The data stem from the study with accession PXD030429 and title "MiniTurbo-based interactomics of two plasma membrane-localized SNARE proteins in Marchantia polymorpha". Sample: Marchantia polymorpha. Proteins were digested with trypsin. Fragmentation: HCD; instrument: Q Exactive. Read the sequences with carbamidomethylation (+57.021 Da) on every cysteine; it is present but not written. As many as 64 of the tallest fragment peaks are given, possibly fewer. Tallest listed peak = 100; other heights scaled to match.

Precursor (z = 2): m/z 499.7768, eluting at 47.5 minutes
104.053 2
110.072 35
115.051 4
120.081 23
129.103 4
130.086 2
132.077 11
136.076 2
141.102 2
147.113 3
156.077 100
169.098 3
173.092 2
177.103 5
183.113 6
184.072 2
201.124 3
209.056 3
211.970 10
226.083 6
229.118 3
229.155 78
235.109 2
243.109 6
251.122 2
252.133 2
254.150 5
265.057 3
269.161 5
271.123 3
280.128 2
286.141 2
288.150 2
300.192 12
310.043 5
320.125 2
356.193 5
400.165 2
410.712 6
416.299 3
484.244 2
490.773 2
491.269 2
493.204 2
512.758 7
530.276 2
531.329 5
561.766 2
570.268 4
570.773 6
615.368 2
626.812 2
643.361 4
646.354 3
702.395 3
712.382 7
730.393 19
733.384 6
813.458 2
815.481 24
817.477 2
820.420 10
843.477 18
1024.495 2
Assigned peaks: {"y1 +H": 156.077, "y2 +I": 269.161, "y3 +S": 356.193, "b2 +MR": 288.150, "b4 +EI": 530.276, "b5 +I": 643.361, "b6 +S": 730.393, "b7 +I": 843.477, "b2-NH3": 271.123, "b3-NH3": 400.165, "b6-H2O": 712.382, "a5": 615.368, "a6": 702.395, "a7": 815.481, "precursor-H2O(2+)": 490.773, "precursor-NH3(2+)": 491.269, "internal-IS-H2O": 183.113, "internal-IS": 201.124, "Imm-M": 104.053, "Imm-H": 110.072}
Best candidate: MREIISIH
P(correct): 98%
Also possible: none in contention
Mods: none
Intensity explained: 48%
Bond coverage: 5 of 7
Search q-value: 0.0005
Measured neutral mass: 997.539 Da
Cleavage: one end was not made by the enzyme